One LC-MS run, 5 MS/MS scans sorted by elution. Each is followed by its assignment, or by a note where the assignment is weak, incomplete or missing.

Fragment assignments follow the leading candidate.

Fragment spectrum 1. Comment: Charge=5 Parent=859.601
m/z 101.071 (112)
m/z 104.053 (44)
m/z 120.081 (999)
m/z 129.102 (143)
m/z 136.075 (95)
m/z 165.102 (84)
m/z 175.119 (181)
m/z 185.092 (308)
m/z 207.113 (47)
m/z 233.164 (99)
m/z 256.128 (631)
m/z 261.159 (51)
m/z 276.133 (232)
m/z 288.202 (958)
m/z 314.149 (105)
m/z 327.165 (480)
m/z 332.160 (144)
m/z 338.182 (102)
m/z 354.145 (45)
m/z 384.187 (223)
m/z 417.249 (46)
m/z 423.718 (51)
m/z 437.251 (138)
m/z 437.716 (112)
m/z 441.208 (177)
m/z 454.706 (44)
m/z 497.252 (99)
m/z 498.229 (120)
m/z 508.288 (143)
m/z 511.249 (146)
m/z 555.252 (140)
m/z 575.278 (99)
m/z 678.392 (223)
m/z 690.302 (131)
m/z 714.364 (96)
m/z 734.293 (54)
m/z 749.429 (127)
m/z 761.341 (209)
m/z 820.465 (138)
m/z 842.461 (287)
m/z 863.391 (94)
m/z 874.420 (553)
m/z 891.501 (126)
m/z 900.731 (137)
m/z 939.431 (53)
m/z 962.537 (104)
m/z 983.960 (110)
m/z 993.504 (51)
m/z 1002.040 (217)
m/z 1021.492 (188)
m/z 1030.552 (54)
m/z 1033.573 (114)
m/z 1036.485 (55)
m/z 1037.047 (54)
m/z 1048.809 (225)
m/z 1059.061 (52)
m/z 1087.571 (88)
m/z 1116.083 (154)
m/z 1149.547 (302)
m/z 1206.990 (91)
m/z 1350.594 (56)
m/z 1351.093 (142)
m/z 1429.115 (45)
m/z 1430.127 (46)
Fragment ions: y1 (175.12), y2 (288.20), y8 (1036.49), y23++ (1350.59), y23+++ (900.73), b5 (690.30), b6 (761.34), b7 (874.42), b7++ (437.72), b8 (1021.49), b8++ (511.25), b9 (1149.55), b9++ (575.28), b27+++ (1048.81), int. PS (185.09), int. LF-CO (233.16), int. LF (261.16), int. FQ (276.13), int. PSF-H2O (314.15), int. PSF (332.16), Imm-Q (101.07), Imm-M (104.05), Imm-F (120.08), y23++ 13C (1351.09)
Sequences that fit:
#1 FRC(+57.02)PEALFQPSFLGMESC(+57.02)GIHETTFNSIMKC(+57.02)DVDIR at M+1 - 0.90
Calculated monoisotopic mass: 4291.9621 Da | Bonds covered: 10 of 35

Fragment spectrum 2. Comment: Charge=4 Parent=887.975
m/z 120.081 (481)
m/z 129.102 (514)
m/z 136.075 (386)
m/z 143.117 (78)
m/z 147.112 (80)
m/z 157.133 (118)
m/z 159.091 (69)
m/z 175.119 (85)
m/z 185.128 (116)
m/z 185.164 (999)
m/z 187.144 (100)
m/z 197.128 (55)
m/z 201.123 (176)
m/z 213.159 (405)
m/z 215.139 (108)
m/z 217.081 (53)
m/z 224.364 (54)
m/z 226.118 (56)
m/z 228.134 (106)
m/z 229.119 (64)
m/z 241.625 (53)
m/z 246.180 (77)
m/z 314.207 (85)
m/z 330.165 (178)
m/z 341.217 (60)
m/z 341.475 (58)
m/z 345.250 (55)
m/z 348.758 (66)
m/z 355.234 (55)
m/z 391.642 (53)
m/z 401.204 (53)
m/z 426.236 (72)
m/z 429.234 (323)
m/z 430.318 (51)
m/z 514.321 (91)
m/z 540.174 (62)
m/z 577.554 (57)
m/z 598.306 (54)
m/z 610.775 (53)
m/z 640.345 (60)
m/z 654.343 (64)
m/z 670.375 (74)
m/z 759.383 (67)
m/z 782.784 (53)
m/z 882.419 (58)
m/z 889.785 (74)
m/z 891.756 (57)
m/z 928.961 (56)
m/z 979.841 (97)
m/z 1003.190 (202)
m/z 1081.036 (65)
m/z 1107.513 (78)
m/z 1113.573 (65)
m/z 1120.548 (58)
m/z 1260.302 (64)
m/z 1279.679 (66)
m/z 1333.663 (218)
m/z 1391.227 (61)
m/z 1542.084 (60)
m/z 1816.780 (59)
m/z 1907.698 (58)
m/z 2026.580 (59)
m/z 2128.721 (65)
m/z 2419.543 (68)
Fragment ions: y1 (147.11), y2 (246.18), y3 (345.25), y12 (1279.68), y12++ (640.35), y17++ (928.96), y25++ (1333.66), b2 (213.16), b3 (314.21), b4 (429.23), b7 (670.38), y1-H2O (129.10), a2 (185.16), int. AGV (228.13), int. ITD (330.17), int. IAGV (341.22), int. TDIA (401.20), int. PAEK (426.24), int. PAEKID (654.34), Imm-F (120.08)
Sequences that fit:
#1 VITDIAGVIPAEKIDGVFAAC(+57.02)QSGSFDKLEAVVK at M+1 - 0.90
Calculated monoisotopic mass: 3546.8644 Da | Bonds covered: 10 of 33

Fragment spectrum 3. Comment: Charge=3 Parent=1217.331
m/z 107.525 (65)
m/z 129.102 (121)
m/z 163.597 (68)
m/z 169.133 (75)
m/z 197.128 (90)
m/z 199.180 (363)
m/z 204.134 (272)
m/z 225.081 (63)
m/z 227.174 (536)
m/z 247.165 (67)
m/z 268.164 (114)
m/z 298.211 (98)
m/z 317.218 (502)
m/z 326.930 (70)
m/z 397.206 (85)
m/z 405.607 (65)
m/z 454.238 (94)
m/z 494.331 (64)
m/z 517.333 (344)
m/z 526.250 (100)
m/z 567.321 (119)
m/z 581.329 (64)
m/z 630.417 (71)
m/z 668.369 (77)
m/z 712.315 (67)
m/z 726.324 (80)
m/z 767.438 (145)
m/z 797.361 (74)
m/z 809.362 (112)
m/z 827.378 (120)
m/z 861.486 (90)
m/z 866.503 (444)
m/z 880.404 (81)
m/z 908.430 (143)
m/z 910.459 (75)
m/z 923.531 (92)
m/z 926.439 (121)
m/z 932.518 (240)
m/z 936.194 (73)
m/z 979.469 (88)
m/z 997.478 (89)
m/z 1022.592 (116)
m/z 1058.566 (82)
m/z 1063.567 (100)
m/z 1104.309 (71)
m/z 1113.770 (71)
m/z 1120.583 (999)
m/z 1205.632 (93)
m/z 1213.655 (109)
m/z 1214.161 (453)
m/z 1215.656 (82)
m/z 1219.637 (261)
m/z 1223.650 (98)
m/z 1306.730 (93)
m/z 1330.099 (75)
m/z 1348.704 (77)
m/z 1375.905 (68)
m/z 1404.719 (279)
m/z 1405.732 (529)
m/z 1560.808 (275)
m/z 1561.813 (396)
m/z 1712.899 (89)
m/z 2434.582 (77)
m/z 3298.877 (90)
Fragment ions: y2 (204.13), y3 (317.22), y5 (517.33), y6 (630.42), y8 (861.49), y9 (932.52), y10 (1063.57), y11 (1120.58), y12 (1219.64), y14 (1404.72), y16 (1560.81), y24++ (1213.66), b2 (227.17), b3 (298.21), b5 (494.33), b12 (1223.65), b24++ (1215.66), y1-H2O (129.10), b12-H2O (1205.63), a2 (199.18), int. PV-CO (169.13), int. PV (197.13), int. APV (268.16), int. PVAE (397.21), int. PNNK (454.24), int. PVAEE (526.25), int. PNNKI (567.32), int. PNNKIT (668.37), y24++ 13C (1214.16), y14 13C (1405.73), y16 13C (1561.81)
Sequences that fit:
#1 LIAPVAEEEATVPNNKITVVGVGQVGMAC(+57.02)AISILGK at M+1 - 0.75
#2 LIAPVAEEEATVPNNKITVVGVGQ(+0.98)VGMAC(+57.02)AISILGK - 0.10
Either deamidation, or the instrument picked a heavier isotope.

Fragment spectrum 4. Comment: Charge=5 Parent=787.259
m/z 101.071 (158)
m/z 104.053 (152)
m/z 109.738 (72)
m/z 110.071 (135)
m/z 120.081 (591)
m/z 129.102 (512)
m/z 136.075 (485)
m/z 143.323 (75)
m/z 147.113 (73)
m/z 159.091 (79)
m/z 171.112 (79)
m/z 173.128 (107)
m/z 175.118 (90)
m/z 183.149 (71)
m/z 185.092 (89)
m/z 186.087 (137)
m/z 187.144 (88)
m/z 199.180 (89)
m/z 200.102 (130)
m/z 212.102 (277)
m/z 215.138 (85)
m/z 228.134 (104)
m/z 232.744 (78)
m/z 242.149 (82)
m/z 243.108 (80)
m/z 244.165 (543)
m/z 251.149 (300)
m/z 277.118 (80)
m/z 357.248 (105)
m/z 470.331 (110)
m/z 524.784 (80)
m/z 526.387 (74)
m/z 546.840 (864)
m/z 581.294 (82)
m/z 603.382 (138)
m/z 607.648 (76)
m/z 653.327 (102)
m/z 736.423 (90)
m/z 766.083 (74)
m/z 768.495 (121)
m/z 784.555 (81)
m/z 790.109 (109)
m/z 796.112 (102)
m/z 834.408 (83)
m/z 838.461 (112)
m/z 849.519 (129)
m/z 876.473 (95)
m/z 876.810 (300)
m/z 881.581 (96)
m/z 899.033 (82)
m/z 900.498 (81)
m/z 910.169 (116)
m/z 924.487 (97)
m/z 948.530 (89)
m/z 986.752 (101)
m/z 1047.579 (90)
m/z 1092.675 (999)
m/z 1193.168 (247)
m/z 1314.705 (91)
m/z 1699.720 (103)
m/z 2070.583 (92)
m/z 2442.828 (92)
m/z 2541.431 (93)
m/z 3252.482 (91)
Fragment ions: y1 (147.11), y2 (244.17), y3 (357.25), y4 (470.33), y7 (768.50), y8 (881.58), y10 (1092.68), y10++ (546.84), y11++ (603.38), b2 (251.15), b11++ (653.33), b22++ (1193.17), b23+++ (838.46), b25+++ (876.47), y1-H2O (129.10), int. LGG (228.13), int. QGG (243.11), Imm-Q (101.07), Imm-H (110.07), b25+++ 13C (876.81)
Sequences that fit:
#1 HLQLAVRNDEELNKLLGGVTIAQGGVLPNIQAVLLPK at M+1 - 0.85
Calculated monoisotopic mass: 3930.2419 Da | Bonds covered: 13 of 36

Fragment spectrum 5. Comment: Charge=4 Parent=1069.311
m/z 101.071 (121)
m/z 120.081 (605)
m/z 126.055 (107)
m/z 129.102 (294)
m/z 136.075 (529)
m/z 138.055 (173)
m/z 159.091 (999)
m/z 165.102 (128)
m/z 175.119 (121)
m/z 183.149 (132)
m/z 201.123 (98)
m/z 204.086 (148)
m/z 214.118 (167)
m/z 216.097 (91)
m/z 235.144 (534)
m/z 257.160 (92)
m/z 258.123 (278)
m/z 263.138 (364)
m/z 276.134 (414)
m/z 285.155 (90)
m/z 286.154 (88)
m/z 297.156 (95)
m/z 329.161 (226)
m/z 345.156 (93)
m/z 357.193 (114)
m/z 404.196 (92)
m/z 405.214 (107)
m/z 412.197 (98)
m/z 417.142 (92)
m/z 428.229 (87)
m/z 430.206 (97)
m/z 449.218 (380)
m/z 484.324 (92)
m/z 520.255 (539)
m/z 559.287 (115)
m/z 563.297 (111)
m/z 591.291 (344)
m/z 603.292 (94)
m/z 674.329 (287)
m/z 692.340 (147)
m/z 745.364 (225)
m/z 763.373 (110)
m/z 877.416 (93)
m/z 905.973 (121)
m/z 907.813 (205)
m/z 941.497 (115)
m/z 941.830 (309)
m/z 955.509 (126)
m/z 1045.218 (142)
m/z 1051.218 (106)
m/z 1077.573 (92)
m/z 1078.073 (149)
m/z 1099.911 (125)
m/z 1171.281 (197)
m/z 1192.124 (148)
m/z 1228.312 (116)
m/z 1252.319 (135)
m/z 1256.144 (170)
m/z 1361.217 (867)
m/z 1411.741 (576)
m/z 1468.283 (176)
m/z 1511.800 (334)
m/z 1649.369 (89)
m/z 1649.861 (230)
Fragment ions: y17++ (905.97), y18++ (955.51), y20++ (1077.57), y23++ (1256.14), y25++ (1361.22), y25+++ (907.81), y26++ (1411.74), y26+++ (941.50), y27++ (1468.28), y28++ (1511.80), y30++ (1649.37), y30+++ (1099.91), y35+++ (1228.31), b2 (263.14), b3 (449.22), b4 (520.26), b5 (591.29), b6 (692.34), b7 (763.37), b9 (877.42), y1-H2O (129.10), y2-NH3 (201.12), y3-H2O (257.16), b6-H2O (674.33), b7-H2O (745.36), a2 (235.14), a5 (563.30), int. GGV (214.12), int. QS (216.10), int. WA (258.12), int. FQ (276.13), int. NGL (285.16), int. VW (286.15), int. WAA (329.16), int. VWA (357.19), int. VWAA (428.23), int. WAAT (430.21), Imm-Q (101.07), Imm-F (120.08), Imm-Y (136.08), Imm-W (159.09), y26+++ 13C (941.83), y20++ 13C (1078.07), y30++ 13C (1649.86)
Sequences that fit:
#1 YVWAATAGGVFQSITPIEIDMIVGKDREGFFTNGLTLGAK at M+1 - 0.90
Calculated monoisotopic mass: 4272.1929 Da | Bonds covered: 16 of 39

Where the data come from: The sample material stems from Homo sapiens. The sample: method: strong cation exchange fractionation; extract: strong cation exchange peptide fraction; fraction: SCX fraction 2. The peptides result from digestion with trypsin. Fragmentation used: HCD.